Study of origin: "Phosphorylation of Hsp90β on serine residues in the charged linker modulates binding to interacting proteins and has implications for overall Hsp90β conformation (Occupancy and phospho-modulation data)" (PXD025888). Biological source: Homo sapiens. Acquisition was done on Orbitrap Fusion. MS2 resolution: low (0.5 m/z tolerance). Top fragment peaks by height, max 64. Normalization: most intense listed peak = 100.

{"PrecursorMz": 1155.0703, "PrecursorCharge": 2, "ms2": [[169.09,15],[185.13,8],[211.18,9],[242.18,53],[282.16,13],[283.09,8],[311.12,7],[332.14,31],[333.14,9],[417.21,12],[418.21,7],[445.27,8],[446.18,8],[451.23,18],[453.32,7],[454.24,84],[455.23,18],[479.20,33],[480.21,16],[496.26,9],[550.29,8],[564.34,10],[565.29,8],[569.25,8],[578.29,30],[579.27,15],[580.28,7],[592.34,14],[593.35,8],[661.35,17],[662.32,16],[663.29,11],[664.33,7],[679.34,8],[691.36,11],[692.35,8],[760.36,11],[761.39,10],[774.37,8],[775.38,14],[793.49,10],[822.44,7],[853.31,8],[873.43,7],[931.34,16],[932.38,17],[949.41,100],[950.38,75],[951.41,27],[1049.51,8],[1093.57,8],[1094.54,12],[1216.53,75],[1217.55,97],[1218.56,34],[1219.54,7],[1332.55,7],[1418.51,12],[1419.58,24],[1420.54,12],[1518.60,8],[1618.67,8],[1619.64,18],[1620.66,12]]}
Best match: IPAYFVTVSDPAVPPGEDPDGR(+10)
Reliability: 0.99
Calculated mass: 2308.1251 Da; Share of listed intensity explained: 49%; Bond coverage: 12 of 21; Source protein: Valine--tRNA ligase (VARS1, P26640); Residues the ladder does not order: I1-P2, T7-V8, S9-D10, P11-V13, P14-E17, P19-D20
Assignments: 185.13 y1+, 242.18 y2+, 454.24 y4+, 569.25 y5+, 949.41 y9+, 1216.53 y12+, 1418.51 y14+, 1618.67 y16+, 211.18 b2+, 282.16 b3+, 445.27 b4+, 592.34 b5+, 691.36 b6+, 1093.57 b10+, 931.34 y9-H2O+, 932.38 y9-NH3+, 774.37 b7-H2O+, 775.38 b7-NH3+, 873.43 b8-H2O+, 417.21 a4+, 564.34 a5+, 455.23 y4+ isotope, 950.38 y9+ isotope